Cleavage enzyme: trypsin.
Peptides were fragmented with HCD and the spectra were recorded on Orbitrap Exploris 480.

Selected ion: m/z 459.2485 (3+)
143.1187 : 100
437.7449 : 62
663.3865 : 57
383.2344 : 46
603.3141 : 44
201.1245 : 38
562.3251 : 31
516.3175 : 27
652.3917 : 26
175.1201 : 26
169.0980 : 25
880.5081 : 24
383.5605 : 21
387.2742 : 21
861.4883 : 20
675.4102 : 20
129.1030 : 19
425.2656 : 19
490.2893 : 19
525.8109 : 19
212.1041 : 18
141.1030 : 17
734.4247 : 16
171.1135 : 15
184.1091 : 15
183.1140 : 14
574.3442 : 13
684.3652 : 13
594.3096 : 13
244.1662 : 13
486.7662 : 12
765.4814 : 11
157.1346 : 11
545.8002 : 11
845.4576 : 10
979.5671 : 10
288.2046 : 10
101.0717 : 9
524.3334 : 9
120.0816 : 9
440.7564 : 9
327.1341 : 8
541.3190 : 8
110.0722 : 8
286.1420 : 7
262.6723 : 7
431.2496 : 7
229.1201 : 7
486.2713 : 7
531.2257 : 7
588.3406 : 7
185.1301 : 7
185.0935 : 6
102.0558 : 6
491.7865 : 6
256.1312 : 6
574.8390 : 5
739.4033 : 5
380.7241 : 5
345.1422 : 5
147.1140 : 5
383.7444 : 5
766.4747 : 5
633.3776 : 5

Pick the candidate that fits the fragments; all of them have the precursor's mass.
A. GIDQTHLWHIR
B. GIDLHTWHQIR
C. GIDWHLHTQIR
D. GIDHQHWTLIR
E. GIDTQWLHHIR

E, i.e. GIDTQWLHHIR. Count of matched b and y ions: 9 for A, 7 for B, 6 for C, 7 for D and 11 for E.

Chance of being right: 99%
Assigned peaks:
143.1187  a2+
603.3141  y9++
562.3251  y4+
175.1201  y1+
861.4883  y6+
675.4102  y5+
425.2656  y3+
171.1135  b2+
594.3096  y9-H2O++
486.7662  y7-NH3++
545.8002  y8++
288.2046  y2+
101.0717  Imm-Q
327.1341  int. DTQ-H2O
110.0722  Imm-H
286.1420  b3+
431.2496  y6++
531.2257  int. DTQW
345.1422  int. DTQ
Apparently also in the isolation window: EVPAVDLGAHVIR (3+, m/z 459.26): b2+ 229.1201, y3+ 387.2742, y4+ 524.3334, y6+ 652.3917, y7+ 765.4814, y8+ 880.5081